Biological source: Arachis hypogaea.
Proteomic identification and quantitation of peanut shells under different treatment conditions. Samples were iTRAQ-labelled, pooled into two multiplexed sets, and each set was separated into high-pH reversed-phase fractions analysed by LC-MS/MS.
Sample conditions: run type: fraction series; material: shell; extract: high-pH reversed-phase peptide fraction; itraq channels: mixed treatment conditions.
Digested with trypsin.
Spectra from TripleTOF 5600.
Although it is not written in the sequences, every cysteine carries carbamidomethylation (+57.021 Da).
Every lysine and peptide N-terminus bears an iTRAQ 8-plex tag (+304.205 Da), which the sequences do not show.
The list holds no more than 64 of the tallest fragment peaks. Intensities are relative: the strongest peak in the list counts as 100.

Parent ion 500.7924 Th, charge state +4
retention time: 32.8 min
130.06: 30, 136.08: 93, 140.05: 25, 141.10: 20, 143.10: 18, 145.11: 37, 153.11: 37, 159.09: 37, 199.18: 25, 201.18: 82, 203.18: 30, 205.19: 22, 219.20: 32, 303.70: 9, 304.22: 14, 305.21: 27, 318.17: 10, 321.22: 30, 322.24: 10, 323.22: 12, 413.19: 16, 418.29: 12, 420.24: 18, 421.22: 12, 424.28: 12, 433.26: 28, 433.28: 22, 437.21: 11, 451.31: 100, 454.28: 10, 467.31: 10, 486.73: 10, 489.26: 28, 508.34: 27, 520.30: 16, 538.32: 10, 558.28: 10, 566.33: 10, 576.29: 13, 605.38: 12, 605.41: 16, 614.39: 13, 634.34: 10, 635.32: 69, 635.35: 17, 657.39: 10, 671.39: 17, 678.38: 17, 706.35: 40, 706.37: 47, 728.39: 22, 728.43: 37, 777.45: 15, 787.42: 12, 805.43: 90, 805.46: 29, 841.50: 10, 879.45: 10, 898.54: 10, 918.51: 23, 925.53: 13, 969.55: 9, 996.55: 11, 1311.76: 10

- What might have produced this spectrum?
  QSDAVLLGAIGGYK
Confidence in the match: confident

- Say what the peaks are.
  136.08 (imm. Y); 305.21 (intact tag); 451.31 (y1); 520.30 (b2); 614.39 (y2); 635.32 (b3); 671.39 (y3); 706.37 (b4); 728.43 (y4); 787.42 (b5-H2O); 805.43 (b5); 841.50 (y5); 918.51 (b6); 969.55 (y7); 1311.76 (b11-H2O)

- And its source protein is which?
  Isopropylmalate dehydrogenase-like domain-containing protein (Ahy_B01g055891, A0A445AXK2), residues 543 to 556 (shared; other genes: 3).

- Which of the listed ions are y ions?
  y1, y2, y3, y4, y5 and y7.

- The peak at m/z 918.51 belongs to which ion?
  At m/z 918.51: b6, corresponding to the first 6 residues (QSDAVL), charge 1+.

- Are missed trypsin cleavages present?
  None.